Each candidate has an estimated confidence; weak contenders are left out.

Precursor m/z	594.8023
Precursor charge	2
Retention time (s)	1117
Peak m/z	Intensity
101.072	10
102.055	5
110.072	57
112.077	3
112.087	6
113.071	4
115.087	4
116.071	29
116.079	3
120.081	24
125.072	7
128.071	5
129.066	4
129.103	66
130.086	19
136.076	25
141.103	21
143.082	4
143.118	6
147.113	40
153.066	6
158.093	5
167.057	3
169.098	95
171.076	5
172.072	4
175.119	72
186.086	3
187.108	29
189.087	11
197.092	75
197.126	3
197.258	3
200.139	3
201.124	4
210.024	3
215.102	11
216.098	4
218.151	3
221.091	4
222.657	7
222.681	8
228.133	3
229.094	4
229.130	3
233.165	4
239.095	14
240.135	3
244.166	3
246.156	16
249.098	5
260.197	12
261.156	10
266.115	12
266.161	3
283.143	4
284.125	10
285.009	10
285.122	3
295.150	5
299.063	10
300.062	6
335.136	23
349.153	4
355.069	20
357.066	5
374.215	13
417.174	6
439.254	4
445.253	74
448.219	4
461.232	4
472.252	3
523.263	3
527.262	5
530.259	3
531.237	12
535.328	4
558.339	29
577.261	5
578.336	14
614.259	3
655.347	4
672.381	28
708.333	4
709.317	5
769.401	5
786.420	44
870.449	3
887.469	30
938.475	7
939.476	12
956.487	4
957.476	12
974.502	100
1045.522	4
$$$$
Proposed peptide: (ac)-TASTNNIAQAR (confidence 0.99)
Modifications: acetylation on the N-terminus; Calculated monoisotopic mass: 1187.5895 Da; Share of listed intensity explained: 48%; Cleavages seen: 9 of 10; Protein match: Guanine nucleotide-binding protein G(I)/G(S)/G(O) subunit gamma-12 (GNG12, Q9UBI6); Location: 5-15; Protein's organism: Homo sapiens; Measured neutral mass: 1187.590 Da
Identified fragments:
  175.119 y1
  246.156 y2
  374.215 y3
  445.253 y4
  558.339 y5
  672.381 y6
  786.420 y7
  887.469 y8
  974.502 y9
  215.102 b2
  158.093 y1-NH3
  229.130 y2-NH3
  655.347 y6-NH3
  769.401 y7-NH3
  870.449 y8-NH3
  956.487 y9-H2O
  957.476 y9-NH3
  197.092 b2-H2O
  284.125 b3-H2O
  116.071 a1
  187.108 a2
  171.076 internal ST-H2O
  189.087 internal ST
  200.139 internal NI-CO
  216.098 internal TN
  228.133 internal NI
  229.094 internal NN
  417.174 internal STNN
  101.072 Imm-Q
  112.087 Imm-R-NH3

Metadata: The biological material was derived from Homo sapiens. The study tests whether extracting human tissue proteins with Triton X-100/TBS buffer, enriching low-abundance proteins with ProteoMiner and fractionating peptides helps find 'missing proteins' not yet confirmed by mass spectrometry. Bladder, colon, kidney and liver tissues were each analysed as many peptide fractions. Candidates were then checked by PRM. Sample conditions: material: liver tissue; method: LC-MS/MS, Q Exactive HF. Digestion enzyme: trypsin. How were the ions fragmented? By HCD.